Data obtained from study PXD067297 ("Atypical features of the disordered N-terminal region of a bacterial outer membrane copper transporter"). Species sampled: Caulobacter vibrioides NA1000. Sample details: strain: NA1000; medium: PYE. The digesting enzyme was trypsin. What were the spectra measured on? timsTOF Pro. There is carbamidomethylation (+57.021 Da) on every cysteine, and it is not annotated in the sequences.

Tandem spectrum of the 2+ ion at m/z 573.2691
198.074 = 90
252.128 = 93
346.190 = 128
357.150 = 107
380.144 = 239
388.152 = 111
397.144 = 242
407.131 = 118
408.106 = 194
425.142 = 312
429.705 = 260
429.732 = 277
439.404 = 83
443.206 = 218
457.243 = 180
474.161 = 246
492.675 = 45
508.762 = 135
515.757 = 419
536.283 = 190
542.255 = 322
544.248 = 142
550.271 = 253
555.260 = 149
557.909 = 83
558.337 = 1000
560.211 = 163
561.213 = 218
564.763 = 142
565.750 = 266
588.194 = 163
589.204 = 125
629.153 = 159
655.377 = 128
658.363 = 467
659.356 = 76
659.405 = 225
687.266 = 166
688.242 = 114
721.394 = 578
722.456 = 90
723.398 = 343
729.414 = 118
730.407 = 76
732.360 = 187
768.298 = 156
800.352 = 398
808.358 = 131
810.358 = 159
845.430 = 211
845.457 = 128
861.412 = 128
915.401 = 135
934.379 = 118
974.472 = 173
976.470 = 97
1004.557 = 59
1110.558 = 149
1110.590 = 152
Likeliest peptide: DGDHYVINGR (0.99)
Modified residues: none
Chemical formula: C48H72N16O17
Monoisotopic mass: 1144.5261 Da
Explained intensity: 35%
Bond coverage: 6 of 9
Residues the ladder does not order: G2-D3, N8-R10
Annotation: 346.190 [y3], 397.144 [a4], 407.131 [b4-H2O], 425.142 [b4], 429.732 [y7++], 515.757 [y9++], 558.337 [y5], 560.211 [a5], 564.763 [prec-NH3++], 588.194 [b5], 687.266 [b6], 721.394 [y6], 800.352 [b7]